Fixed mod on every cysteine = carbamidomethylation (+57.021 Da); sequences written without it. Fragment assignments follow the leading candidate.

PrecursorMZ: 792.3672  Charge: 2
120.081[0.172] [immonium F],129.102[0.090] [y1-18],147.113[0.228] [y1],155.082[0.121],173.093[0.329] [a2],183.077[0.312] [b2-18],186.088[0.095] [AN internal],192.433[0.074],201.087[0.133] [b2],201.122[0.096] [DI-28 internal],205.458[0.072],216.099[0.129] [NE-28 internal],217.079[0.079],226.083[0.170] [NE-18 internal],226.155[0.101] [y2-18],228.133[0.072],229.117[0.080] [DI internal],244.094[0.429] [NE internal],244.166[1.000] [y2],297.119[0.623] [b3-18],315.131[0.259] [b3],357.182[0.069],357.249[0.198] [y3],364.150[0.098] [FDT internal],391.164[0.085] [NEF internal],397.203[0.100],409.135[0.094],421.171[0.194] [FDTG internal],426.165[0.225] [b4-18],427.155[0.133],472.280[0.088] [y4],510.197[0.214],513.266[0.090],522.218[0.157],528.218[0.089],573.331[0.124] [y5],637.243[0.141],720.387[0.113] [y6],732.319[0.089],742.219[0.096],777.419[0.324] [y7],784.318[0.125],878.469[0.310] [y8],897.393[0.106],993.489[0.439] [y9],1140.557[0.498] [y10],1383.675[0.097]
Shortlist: {"EANEFDTGFTDIPK": "99%"}
Mods: none | Elemental formula: C70H102N16O26 | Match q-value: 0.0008 | Protein: Poly [ADP-ribose] polymerase (parp4, A0A8M6Z886) | Residues the ladder does not order: E1-A2

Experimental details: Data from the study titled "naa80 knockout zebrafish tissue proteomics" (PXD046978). The sample derives from Danio rerio. Recorded for this sample: material: gut; genotype: wild type. Protease used: trypsin. Setup: Orbitrap Exploris 480, HCD.